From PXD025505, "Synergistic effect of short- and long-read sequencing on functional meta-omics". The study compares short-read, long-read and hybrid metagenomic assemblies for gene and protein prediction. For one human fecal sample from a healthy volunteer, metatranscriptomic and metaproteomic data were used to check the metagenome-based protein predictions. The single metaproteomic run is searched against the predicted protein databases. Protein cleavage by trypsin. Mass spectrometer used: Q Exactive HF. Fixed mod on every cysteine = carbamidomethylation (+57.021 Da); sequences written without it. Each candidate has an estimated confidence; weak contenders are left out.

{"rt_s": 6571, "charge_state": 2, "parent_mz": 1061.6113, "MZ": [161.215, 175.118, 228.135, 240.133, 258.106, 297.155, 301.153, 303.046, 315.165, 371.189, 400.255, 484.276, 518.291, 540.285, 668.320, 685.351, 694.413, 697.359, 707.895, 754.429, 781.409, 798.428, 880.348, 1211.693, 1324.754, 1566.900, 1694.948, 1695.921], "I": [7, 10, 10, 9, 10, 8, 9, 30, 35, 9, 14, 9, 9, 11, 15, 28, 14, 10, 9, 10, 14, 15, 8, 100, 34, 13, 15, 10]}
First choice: no confident match
Precursor neutral mass: 2121.208 Da